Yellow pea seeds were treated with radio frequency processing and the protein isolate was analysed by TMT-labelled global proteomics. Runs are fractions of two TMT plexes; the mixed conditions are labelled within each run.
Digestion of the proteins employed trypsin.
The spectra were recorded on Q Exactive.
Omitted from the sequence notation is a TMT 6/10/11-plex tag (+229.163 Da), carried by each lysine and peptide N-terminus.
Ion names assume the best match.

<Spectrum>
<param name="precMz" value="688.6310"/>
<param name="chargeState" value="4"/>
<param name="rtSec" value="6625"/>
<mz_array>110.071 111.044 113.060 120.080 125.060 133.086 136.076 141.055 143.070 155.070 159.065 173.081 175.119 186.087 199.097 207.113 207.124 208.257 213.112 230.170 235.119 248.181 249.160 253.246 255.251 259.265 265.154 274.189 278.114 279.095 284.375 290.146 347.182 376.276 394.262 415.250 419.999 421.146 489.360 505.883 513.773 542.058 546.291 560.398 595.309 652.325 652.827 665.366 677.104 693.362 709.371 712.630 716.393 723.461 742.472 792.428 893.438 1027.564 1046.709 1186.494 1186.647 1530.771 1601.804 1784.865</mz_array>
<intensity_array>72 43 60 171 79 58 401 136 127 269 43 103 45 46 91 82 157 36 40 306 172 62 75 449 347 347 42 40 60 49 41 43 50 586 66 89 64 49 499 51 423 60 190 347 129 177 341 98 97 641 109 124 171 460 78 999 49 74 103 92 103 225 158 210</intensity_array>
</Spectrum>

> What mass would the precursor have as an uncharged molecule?
That works out to 2750.495 Da: (m/z − 1.00728) × 4.

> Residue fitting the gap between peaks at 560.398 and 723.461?
A gap of 163.063 fits tyrosine (Y), residue mass 163.063.

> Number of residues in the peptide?
Its length is 20 residues.

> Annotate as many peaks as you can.
376.276 [y1], 489.360 [y2], 560.398 [y3], 723.461 [y4], 415.250 [b2], 546.291 [b3], 693.362 [b4], 792.428 [b5], 513.773 [b7^2], 595.309 [b8^2], 652.325 [b9^2], 1530.771 [b11], 1601.804 [b12], 1784.865 [b14-H2O], 893.438 [b14-NH3^2], 665.366 [a4], 186.087 [int. NA], 207.124 [int. PH-CO], 235.119 [int. PH], 278.114 [int. YN], 110.071 [imm. H], 120.080 [imm. F], 136.076 [imm. Y], 230.170 [tag ion]

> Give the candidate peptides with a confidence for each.
NAMFVPHYNLNANSIIYALK
Probability correct: 0.99

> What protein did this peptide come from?
Legumin A2 (LEGA2, P15838, Pisum sativum), residues 392 to 411; it is shared, with other genes numbering 4.

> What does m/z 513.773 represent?
m/z: 513.773 | Ion: b7^2 | Description: the first 7 residues (NAMFVPH), charge 2+